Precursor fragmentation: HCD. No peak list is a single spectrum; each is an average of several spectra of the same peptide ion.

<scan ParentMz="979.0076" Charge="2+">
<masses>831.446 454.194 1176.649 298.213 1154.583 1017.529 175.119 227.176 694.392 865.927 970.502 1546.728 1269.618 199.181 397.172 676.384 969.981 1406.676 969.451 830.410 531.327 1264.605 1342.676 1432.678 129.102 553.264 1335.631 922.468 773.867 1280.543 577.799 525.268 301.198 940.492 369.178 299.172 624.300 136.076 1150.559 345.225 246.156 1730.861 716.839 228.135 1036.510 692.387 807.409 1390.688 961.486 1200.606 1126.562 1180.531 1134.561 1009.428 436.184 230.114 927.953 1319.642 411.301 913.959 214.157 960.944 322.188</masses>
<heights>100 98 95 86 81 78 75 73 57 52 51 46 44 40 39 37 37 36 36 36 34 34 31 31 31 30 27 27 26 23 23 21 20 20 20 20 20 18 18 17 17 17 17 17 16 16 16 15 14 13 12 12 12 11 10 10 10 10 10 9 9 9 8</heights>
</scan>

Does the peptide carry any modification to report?
None to report.

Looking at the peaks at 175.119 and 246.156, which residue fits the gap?
Between the peaks lies a gap of 71.037, matching alanine (A), for which the residue mass is 71.037.

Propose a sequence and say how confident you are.
1. ILALNYDHWHYSVVAR - 0.99

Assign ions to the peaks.
831.45 = y7, 298.21 = b3, 1154.58 = y9, 1017.53 = y8, 175.12 = y1, 227.18 = b2, 694.39 = y6, 865.93 = y14²⁺, 970.50 = p-NH3²⁺, 1546.73 = y12, 1269.62 = y10, 199.18 = a2, 676.38 = y6-H2O, 830.41 = y13²⁺, 531.33 = y5, 1432.68 = y11, 922.47 = y15²⁺, 773.87 = y12²⁺, 577.80 = y9²⁺, 940.49 = b8, 299.17 = internal ALN, 136.08 = immonium Y, 345.23 = y3, 246.16 = y2, 1730.86 = y14, 716.84 = y11²⁺, 228.14 = internal LN, 1126.56 = b9, 411.30 = b4, 913.96 = y15-NH3²⁺

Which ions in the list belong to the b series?
b2, b3, b4, b8 and b9.

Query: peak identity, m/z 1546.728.
m/z 1546.728 is assigned as y12, that is, the last 12 residues (NYDHWHYSVVAR), charge 1+.